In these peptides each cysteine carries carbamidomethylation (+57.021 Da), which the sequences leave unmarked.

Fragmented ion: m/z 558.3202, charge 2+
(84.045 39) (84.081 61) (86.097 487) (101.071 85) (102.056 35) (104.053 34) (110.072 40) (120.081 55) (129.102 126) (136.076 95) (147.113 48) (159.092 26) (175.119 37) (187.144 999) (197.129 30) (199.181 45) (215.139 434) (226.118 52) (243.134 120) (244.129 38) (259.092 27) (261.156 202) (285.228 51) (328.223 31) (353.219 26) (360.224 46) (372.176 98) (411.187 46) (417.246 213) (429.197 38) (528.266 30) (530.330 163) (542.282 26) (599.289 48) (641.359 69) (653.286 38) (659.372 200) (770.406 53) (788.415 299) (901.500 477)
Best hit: TLLEEIGVNK
Probability correct: 0.99
Other contenders: none in contention
Modifications: none; Formula: C49H86N12O17; Monoisotopic mass: 1114.6234 Da; Precursor mass error: +2.2 ppm; Share of listed intensity explained: 86%; Backbone bonds with an ion: 8 of 9; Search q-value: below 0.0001; Precursor neutral mass: 1114.626 Da
Peak labels:
mz,ion
187.14,a_2+
86.10,immonium L/I
901.50,y_8+
215.14,b_2+
788.42,y_7+
417.25,y_4+
261.16,y_2+
659.37,y_6+
530.33,y_5+
129.10,y_1-H2O+
243.13,internal LE
372.18,internal LEE
641.36,y_6-H2O+
84.08,immonium K-NH3
770.41,y_7-H2O+
147.11,y_1+
360.22,y_3+
84.05,immonium E-H2O
429.20,internal EEIG
244.13,y_2-NH3+
102.06,immonium E
328.22,b_3+
197.13,b_2-H2O+
259.09,internal EE

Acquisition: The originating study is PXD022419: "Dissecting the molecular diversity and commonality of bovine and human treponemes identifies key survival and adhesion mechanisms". The sample: organism: Treponema phagedenis; material: cell pellet. Cleaved with trypsin. Acquired on Q Exactive.